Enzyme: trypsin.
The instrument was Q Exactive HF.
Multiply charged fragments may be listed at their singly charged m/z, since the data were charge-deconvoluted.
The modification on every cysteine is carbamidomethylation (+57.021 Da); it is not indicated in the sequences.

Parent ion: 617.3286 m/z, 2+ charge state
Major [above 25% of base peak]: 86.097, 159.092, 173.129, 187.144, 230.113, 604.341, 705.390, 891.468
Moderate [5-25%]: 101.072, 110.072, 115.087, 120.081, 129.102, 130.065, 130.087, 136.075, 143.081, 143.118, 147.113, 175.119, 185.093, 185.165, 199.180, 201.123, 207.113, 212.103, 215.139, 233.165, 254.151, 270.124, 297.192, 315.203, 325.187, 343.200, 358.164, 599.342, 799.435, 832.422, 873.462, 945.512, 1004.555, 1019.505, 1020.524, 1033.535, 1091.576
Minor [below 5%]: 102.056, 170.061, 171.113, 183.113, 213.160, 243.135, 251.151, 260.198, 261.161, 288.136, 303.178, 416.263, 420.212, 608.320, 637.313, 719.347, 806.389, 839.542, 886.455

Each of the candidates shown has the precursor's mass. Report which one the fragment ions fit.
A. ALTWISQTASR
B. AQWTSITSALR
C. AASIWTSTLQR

The peptide is AASIWTSTLQR (C). Matching the b and y ions to the spectrum gives 1 for A, 1 for B and 11 for C.

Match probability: 99%
Peak annotations:
86.10 → imm L/I
101.07 → imm Q
115.09 → a2
143.08 → b2
159.09 → imm W
173.13 → int(SI-28)
175.12 → y1
183.11 → int(SI-18)
187.14 → int(TL-28)
201.12 → int(SI)
212.10 → b3-18
215.14 → int(TL)
230.11 → b3
270.12 → int(WT-18)
288.14 → int(WT)
303.18 → y2
315.20 → a4
325.19 → b4-18
343.20 → b4
416.26 → y3
604.34 → y5
705.39 → y6
873.46 → y7-18
891.47 → y7
1004.56 → y8
1091.58 → y9